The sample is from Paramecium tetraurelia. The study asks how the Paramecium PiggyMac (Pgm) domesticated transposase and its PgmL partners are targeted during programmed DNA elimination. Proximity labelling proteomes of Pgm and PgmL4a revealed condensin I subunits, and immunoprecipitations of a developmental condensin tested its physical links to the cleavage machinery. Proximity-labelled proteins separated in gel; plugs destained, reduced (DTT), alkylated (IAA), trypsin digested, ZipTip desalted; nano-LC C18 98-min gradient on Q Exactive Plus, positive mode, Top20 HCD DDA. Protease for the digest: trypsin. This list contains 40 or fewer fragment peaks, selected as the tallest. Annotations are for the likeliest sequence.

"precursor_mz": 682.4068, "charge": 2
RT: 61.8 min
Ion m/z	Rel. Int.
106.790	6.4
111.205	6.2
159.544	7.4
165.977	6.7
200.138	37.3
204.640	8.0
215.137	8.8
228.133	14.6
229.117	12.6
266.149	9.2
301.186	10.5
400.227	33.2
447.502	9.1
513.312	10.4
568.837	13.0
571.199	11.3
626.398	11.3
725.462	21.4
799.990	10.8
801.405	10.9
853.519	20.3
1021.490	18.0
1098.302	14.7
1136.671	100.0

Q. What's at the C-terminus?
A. It is arginine (R).

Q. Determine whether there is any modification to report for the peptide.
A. None to report.

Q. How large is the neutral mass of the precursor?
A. First m/z − 1.00728, then × 2: 1362.799 Da.

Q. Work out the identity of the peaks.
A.
400.227	y3
513.312	y4
626.398	y5
725.462	y6
853.519	y7
1136.671	y10
568.837	y10(2+)
228.133	b2
200.138	a2

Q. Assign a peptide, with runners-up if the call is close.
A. NLPSVQVIIPQR
Chance of being right: 0.99
Runners-up: none

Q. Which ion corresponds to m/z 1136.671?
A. The peak at m/z 1136.671 belongs to y10, i.e. the last 10 residues (PSVQVIIPQR), charge 1+.

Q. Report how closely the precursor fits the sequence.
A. Theoretical m/z 682.4064; mass error +0.5 ppm.

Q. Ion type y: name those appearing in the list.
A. y3, y4, y5, y6, y7 and y10.

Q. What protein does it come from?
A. Rab GDP dissociation inhibitor (GSPATT00016599001, A0DFG9), residues 341 to 352; it is shared, with other genes numbering 1.